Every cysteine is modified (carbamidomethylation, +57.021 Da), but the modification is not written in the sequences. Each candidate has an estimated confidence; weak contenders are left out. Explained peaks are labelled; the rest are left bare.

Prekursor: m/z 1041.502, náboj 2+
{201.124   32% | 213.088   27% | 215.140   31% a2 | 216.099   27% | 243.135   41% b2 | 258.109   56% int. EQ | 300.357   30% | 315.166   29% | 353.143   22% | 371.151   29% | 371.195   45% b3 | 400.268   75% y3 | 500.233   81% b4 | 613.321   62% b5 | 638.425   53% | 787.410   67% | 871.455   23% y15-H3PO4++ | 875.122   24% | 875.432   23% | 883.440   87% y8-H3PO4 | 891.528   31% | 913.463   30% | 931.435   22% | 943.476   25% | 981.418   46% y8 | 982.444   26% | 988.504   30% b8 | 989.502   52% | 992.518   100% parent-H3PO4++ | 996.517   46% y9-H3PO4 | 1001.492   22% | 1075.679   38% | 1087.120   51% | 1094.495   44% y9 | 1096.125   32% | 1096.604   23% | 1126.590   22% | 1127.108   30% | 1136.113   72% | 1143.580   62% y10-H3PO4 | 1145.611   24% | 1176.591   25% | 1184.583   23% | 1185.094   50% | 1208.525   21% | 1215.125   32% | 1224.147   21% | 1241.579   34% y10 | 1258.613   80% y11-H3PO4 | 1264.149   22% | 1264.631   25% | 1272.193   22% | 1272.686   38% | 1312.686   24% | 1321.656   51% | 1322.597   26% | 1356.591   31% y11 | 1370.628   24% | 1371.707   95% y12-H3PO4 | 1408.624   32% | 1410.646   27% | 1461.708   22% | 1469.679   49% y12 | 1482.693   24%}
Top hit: LEQEILDFIGNNES(ph)PRK, probability 99%
Molecular formula: C87H141N24O33P | Source protein: R3H domain-containing protein 1 (R3HDM1, Q15032) | Residues: 174-190 | Protein's organism: Homo sapiens | Measured neutral mass: 2080.989 Da | Order not fixed by the main ion series: L1-E2, G10-S14, P15-K17

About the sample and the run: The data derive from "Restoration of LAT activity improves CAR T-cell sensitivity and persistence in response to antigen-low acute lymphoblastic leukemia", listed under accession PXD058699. The sample originates from Homo sapiens. Conditions of this sample: strain: Jurkat (CD22BBz CAR clone) co-incubated with NALM6; material: cells; time: 15 min co-incubation; extract: phosphopeptides (TiO2 and Fe-NTA enrichment); fraction: high pH fraction 11. Proteolysis: trypsin. Mass spectrometer Q Exactive HF-X, fragmentation HCD.